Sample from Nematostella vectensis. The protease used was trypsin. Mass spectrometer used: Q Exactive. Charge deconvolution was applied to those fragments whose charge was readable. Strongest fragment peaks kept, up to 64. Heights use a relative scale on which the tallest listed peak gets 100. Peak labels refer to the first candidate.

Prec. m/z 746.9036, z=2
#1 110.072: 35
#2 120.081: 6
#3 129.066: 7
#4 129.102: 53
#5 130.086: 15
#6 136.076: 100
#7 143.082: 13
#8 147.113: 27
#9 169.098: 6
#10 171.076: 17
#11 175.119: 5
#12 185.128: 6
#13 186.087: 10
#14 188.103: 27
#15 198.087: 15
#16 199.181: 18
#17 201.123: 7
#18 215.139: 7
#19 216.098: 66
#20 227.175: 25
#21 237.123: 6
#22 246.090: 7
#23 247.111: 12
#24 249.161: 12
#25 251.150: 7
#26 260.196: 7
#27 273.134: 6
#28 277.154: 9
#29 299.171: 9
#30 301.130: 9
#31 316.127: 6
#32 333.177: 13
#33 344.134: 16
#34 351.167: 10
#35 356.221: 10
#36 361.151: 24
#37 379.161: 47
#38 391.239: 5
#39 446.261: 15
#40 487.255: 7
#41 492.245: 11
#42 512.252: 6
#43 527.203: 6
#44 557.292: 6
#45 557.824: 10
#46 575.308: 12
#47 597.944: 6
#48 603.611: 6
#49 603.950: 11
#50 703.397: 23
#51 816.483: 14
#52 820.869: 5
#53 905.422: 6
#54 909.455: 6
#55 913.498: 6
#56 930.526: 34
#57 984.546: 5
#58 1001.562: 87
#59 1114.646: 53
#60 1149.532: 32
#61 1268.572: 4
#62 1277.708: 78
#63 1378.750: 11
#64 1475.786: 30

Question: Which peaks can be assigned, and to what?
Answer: {"y1 +K": 147.113, "y3 +GE": 333.177, "y4 +L": 446.261, "y5 +E": 575.308, "y6 +K": 703.397, "y7 +L": 816.483, "y8 +N": 930.526, "y9 +A": 1001.562, "y10 +L": 1114.646, "y10++": 557.824, "y11 +Y": 1277.708, "y12 +T": 1378.750, "b2 +NT": 216.098, "b3 +Y": 379.161, "b4 +L": 492.245, "y1-H2O": 129.102, "y1-NH3": 130.086, "y5-H2O": 557.292, "y8-NH3": 913.498, "b2-H2O": 198.087, "b3-H2O": 361.151, "a2": 188.103, "a3": 351.167, "LA internal": 185.128, "AN internal": 186.087, "YL-CO internal": 249.161, "YL internal": 277.154, "LAN internal": 299.171, "imm. Y": 136.076}

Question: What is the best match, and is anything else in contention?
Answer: NTYLANLKELGEK (0.99)

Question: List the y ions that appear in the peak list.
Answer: y1, y3, y4, y5, y6, y7, y8, y9, y10, y11 and y12.

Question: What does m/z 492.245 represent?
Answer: The ion b4 gives the peak at m/z 492.245; it corresponds to the first 4 residues (NTYL), charge 1+.

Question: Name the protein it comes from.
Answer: protein disulfide-isomerase (NEMVEDRAFT_v1g117546, A7SGL1), residues 302 to 314.